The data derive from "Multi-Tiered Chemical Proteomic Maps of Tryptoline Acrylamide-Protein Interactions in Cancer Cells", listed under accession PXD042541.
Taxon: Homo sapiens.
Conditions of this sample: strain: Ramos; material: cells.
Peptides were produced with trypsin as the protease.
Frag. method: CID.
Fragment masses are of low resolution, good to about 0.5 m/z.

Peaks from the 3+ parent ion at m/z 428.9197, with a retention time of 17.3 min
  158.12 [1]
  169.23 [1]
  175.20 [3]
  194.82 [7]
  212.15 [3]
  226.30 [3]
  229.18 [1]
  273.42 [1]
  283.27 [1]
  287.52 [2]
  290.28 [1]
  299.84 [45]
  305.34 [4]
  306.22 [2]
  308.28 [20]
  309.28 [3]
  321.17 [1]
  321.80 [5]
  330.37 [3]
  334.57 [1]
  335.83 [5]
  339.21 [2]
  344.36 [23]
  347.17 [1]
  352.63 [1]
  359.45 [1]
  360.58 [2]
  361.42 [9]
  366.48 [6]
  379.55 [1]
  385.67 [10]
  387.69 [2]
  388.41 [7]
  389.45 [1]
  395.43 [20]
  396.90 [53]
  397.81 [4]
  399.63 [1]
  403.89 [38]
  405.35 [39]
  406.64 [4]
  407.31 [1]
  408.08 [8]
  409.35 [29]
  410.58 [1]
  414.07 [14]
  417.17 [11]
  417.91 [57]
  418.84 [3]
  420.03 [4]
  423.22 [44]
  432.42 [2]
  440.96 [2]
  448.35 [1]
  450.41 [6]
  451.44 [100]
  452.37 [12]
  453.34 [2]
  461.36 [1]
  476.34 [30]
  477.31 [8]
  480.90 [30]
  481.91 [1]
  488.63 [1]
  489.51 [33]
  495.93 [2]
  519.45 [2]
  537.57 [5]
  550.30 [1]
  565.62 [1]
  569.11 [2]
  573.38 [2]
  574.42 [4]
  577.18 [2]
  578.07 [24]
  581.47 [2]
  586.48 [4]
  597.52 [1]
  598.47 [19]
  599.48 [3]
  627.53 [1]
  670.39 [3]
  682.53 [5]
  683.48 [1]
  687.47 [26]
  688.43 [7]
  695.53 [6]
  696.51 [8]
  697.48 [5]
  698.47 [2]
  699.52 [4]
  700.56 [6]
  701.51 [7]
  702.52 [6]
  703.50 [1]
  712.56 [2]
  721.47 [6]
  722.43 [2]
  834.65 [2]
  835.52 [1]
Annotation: 451.44 -> y1 +K[+304.2071], 226.30 -> y1++, 598.47 -> y2 +F, 299.84 -> y2++, 440.96 -> y5++ +APN, 489.51 -> y6++ +P, 586.48 -> y8++ +GH, 308.28 -> b3 +IGH, 476.34 -> b5 +PA, 687.47 -> b7 +PN, 344.36 -> b7++, 417.91 -> b8++ +F, 581.47 -> y2-NH3, 695.53 -> y3-NH3, 405.35 -> b4 or y4++, 423.22 -> prec-H2O+++, 452.37 -> y1 13C, 477.31 -> b5 13C, 599.48 -> y2 13C, 688.43 -> b7 13C
Sequences that fit:
- IGHPAPNFK[+304.2071] (confidence 95%)
Molecular formula: C54[13C]7H94N14[15N]2O14; Precursor error: +4.8 ppm; Bonds covered: 6 of 8; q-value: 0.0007; Protein: Peroxiredoxin-1 (PRDX1, Q06830); Position in protein: 8-16; Neutral mass: 1283.737 Da; Order not fixed by the main ion series: G2-H3, P6-N7